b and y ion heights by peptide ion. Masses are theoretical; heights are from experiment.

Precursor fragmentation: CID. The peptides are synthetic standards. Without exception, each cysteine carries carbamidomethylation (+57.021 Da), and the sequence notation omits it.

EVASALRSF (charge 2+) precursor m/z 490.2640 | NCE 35
pico m/z 166.086, int. 11 [y1+]
pico m/z 229.118, int. 16 [b2+]
pico m/z 253.118, int. 30 [y2+]
pico m/z 297.174, int. 1 [y5++]
pico m/z 300.155, int. 5 [b3+]
pico m/z 364.208, int. 1 [b7++]
pico m/z 376.208, int. 36 [y7++]
pico m/z 387.187, int. 4 [b4+]
pico m/z 407.725, int. 8 [b8++]
pico m/z 409.219, int. 72 [y3+]
pico m/z 425.743, int. 1 [y8++]
pico m/z 458.225, int. 14 [b5+]
pico m/z 522.303, int. 100 [y4+]
pico m/z 571.309, int. 5 [b6+]
pico m/z 593.341, int. 60 [y5+]
pico m/z 680.373, int. 43 [y6+]
pico m/z 727.410, int. 13 [b7+]
pico m/z 751.410, int. 49 [y7+]
pico m/z 814.442, int. 7 [b8+]
pico m/z 850.478, int. 1 [y8+]

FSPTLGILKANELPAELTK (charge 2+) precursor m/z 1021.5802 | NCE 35
pico m/z 332.160, int. 1 [b3+]
pico m/z 361.245, int. 8 [y3+]
pico m/z 433.208, int. 3 [b4+]
pico m/z 479.292, int. 2 [b9++]
pico m/z 490.287, int. 5 [y4+]
pico m/z 543.295, int. 1 [y10++]
pico m/z 546.292, int. 3 [b5+]
pico m/z 561.324, int. 7 [y5+]
pico m/z 571.832, int. 1 [b11++]
pico m/z 603.314, int. 8 [b6+]
pico m/z 607.343, int. 4 [y11++]
pico m/z 636.353, int. 1 [b12++]
pico m/z 658.377, int. 80 [y6+]
pico m/z 692.895, int. 3 [b13++]
pico m/z 716.398, int. 18 [b7+]
pico m/z 720.427, int. 4 [y13++]
pico m/z 741.422, int. 2 [b14++]
pico m/z 748.938, int. 12 [y14++]
pico m/z 771.461, int. 28 [y7+]
pico m/z 805.480, int. 13 [y15++]
pico m/z 829.482, int. 23 [b8+]
pico m/z 841.462, int. 4 [b16++]
pico m/z 856.004, int. 6 [y16++]
pico m/z 900.504, int. 13 [y8+]
pico m/z 904.530, int. 100 [y17++]
pico m/z 948.527, int. 16 [b18++]
pico m/z 957.577, int. 22 [b9+]
pico m/z 1014.547, int. 15 [y9+]
pico m/z 1028.614, int. 4 [b10+]
pico m/z 1085.584, int. 78 [y10+]
pico m/z 1142.657, int. 11 [b11+]
pico m/z 1213.679, int. 61 [y11+]
pico m/z 1271.699, int. 15 [b12+]
pico m/z 1326.763, int. 56 [y12+]
pico m/z 1384.783, int. 49 [b13+]
pico m/z 1439.847, int. 10 [y13+]
pico m/z 1496.868, int. 34 [y14+]
pico m/z 1552.873, int. 4 [b15+]
pico m/z 1609.952, int. 6 [y15+]
pico m/z 1681.916, int. 11 [b16+]
pico m/z 1711.000, int. 1 [y16+]
pico m/z 1795.000, int. 8 [b17+]
pico m/z 1808.053, int. 1 [y17+]
pico m/z 1895.085, int. 1 [y18+]
pico m/z 1896.048, int. 5 [b18+]

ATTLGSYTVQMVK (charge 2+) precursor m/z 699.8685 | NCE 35
pico m/z 246.181, int. 5 [y2+]
pico m/z 274.140, int. 2 [b3+]
pico m/z 353.202, int. 1 [y6++]
pico m/z 377.222, int. 15 [y3+]
pico m/z 387.224, int. 11 [b4+]
pico m/z 444.245, int. 7 [b5+]
pico m/z 478.250, int. 1 [y8++]
pico m/z 505.280, int. 30 [y4+]
pico m/z 531.277, int. 6 [b6+]
pico m/z 563.302, int. 4 [y10++]
pico m/z 613.826, int. 37 [y11++]
pico m/z 664.350, int. 4 [y12++]
pico m/z 694.341, int. 1 [b7+]
pico m/z 705.396, int. 12 [y6+]
pico m/z 795.388, int. 5 [b8+]
pico m/z 868.460, int. 32 [y7+]
pico m/z 894.457, int. 7 [b9+]
pico m/z 955.492, int. 36 [y8+]
pico m/z 1012.513, int. 100 [y9+]
pico m/z 1022.515, int. 12 [b10+]
pico m/z 1125.597, int. 14 [y10+]
pico m/z 1153.556, int. 6 [b11+]
pico m/z 1226.645, int. 5 [y11+]
pico m/z 1252.624, int. 25 [b12+]

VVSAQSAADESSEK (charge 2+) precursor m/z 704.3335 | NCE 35
pico m/z 199.144, int. 2 [b2+]
pico m/z 276.155, int. 2 [y2+]
pico m/z 286.176, int. 7 [b3+]
pico m/z 357.213, int. 6 [b4+]
pico m/z 363.187, int. 10 [y3+]
pico m/z 383.167, int. 1 [y7++]
pico m/z 418.685, int. 1 [y8++]
pico m/z 450.219, int. 21 [y4+]
pico m/z 462.201, int. 1 [y9++]
pico m/z 485.272, int. 25 [b5+]
pico m/z 526.231, int. 11 [y10++]
pico m/z 561.749, int. 4 [y11++]
pico m/z 572.304, int. 12 [b6+]
pico m/z 579.262, int. 15 [y5+]
pico m/z 605.265, int. 49 [y12++]
pico m/z 643.341, int. 18 [b7+]
pico m/z 654.799, int. 9 [y13++]
pico m/z 694.289, int. 36 [y6+]
pico m/z 714.378, int. 6 [b8+]
pico m/z 765.326, int. 67 [y7+]
pico m/z 829.405, int. 9 [b9+]
pico m/z 836.363, int. 54 [y8+]
pico m/z 923.395, int. 100 [y9+]
pico m/z 958.448, int. 11 [b10+]
pico m/z 1045.480, int. 8 [b11+]
pico m/z 1051.454, int. 45 [y10+]
pico m/z 1122.491, int. 18 [y11+]
pico m/z 1132.512, int. 3 [b12+]
pico m/z 1209.523, int. 93 [y12+]
pico m/z 1261.554, int. 6 [b13+]
pico m/z 1308.591, int. 1 [y13+]

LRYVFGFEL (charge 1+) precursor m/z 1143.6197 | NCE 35
pico m/z 408.213, int. 1 [y3+]
pico m/z 433.256, int. 2 [b3+]
pico m/z 465.234, int. 1 [y4+]
pico m/z 532.324, int. 2 [b4+]
pico m/z 612.303, int. 2 [y5+]
pico m/z 679.393, int. 3 [b5+]
pico m/z 711.371, int. 1 [y6+]
pico m/z 736.414, int. 3 [b6+]
pico m/z 874.435, int. 1 [y7+]
pico m/z 883.482, int. 8 [b7+]
pico m/z 1012.525, int. 39 [b8+]
pico m/z 1030.536, int. 100 [y8+]

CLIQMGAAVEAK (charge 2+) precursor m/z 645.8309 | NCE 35
pico m/z 218.150, int. 9 [y2+]
pico m/z 274.122, int. 38 [b2+]
pico m/z 294.671, int. 1 [y6++]
pico m/z 323.182, int. 1 [y7++]
pico m/z 347.193, int. 18 [y3+]
pico m/z 387.206, int. 55 [b3+]
pico m/z 446.261, int. 38 [y4+]
pico m/z 509.273, int. 11 [y10++]
pico m/z 515.265, int. 30 [b4+]
pico m/z 517.298, int. 21 [y5+]
pico m/z 588.335, int. 22 [y6+]
pico m/z 645.357, int. 1 [y7+]
pico m/z 703.327, int. 8 [b6+]
pico m/z 774.364, int. 9 [b7+]
pico m/z 776.397, int. 64 [y8+]
pico m/z 845.401, int. 17 [b8+]
pico m/z 904.456, int. 100 [y9+]
pico m/z 944.469, int. 27 [b9+]
pico m/z 1017.540, int. 86 [y10+]
pico m/z 1073.512, int. 17 [b10+]
pico m/z 1130.624, int. 2 [y11+]
pico m/z 1144.549, int. 12 [b11+]